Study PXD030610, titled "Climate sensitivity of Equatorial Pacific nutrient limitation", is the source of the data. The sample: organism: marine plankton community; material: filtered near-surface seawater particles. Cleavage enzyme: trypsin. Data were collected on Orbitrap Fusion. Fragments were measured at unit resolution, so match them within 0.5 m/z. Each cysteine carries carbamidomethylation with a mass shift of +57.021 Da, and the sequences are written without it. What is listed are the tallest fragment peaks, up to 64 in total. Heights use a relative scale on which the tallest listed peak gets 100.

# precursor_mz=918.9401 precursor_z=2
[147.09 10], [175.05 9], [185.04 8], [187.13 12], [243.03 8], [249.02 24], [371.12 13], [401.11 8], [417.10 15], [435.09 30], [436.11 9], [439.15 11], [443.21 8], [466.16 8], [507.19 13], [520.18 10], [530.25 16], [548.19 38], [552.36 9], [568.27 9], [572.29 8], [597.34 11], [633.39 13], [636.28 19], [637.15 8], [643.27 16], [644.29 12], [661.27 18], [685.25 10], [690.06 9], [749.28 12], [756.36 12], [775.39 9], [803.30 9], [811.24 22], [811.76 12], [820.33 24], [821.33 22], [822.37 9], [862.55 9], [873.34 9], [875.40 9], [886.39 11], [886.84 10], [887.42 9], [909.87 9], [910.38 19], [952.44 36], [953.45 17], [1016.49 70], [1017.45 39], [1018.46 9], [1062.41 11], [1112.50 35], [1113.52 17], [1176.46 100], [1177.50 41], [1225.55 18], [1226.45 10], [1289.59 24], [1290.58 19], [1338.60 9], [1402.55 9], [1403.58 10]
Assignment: M[Oxidation]TGELICPVAIEQGM[Oxidation]R
Reliability: secure
Modifications: oxidation on M1 and oxidation on M15 | Calculated mass: 1835.8580 Da | Explained intensity: 54% | Backbone bonds with an ion: 10 of 15 | Neutral mass: 1835.866 Da | Order taken from the database: M1-T2, G3-E4, P8-V9, Q13-M15
Annotation:
175.05	y1
507.19	y4
636.28	y5
749.28	y6
820.33	y7
1016.49	y9
1176.46	y10
1289.59	y11
1402.55	y12
249.02	b2
435.09	b4
548.19	b5
661.27	b6
821.33	b7
417.10	b4-H2O
530.25	b5-H2O
643.27	b6-H2O
520.18	a5
803.30	b7-H2O or y7-NH3
909.87	prec-H2O 2+
436.11	b4 isotope
637.15	y5 isotope
822.37	b7 isotope
1177.50	y10 isotope
1290.58	y11 isotope
1403.58	y12 isotope